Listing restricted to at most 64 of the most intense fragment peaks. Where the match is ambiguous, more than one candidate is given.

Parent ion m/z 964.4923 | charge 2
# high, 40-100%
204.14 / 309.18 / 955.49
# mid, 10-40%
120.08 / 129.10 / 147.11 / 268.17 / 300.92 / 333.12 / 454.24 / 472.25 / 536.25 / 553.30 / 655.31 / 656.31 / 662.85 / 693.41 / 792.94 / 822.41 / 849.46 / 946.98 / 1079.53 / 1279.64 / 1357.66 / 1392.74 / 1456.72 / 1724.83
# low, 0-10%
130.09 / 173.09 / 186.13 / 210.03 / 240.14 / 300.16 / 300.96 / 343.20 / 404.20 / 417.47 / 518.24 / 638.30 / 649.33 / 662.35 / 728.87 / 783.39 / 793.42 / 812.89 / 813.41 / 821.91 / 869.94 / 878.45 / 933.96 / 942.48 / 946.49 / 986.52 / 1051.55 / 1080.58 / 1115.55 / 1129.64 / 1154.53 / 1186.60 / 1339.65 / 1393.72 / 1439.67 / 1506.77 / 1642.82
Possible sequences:
#1 ATIGEVGNAEHSLINW(diox)GK | highly likely
Mods: dioxidation on W16
Precursor mass error: +13.7 ppm
Bonds covered: 14 of 17
Protein match: Large ribosomal subunit protein uL2 (rplB, A0AB35G078)
Position in protein: 190-207
Protein's organism: Leuconostoc gelidum
Observed mass: 1926.970 Da
Order not shown by the fragments: A1-T2, G7-N8, S12-L13
Peak labels:
129.10 y1-H2O
130.09 y1-NH3
147.11 y1
173.09 b2
186.13 y2-H2O
204.14 y2
268.17 b3-H2O
300.16 internal-IGE
333.12 internal-NW(diox)
343.20 b4
404.20 y3-H2O
454.24 b5-H2O
472.25 b5
518.24 y4-H2O
536.25 y4
553.30 b6-H2O
649.33 y5
728.87 y13 2+
812.89 y15-H2O 2+
813.41 b9
821.91 y15 2+
822.41 y15 2+ isotope
849.46 y7
869.94 y16-NH3 2+
878.45 y16 2+
942.48 b10
955.49 p-H2O 2+
986.52 y8
1079.53 b11
1115.55 y9
1186.60 y10
1279.64 b13
1339.65 y12-H2O
1357.66 y12
1392.74 b14
1456.72 y13
1506.77 b15
1642.82 y15
1724.83 b16

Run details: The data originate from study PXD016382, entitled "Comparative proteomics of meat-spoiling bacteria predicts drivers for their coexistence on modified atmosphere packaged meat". Sample conditions: material: bacterial cells; medium: meat simulation medium; time: exponential growth phase. Protease: trypsin. Peptides were fragmented with HCD and the spectra were recorded on Q Exactive HF-X.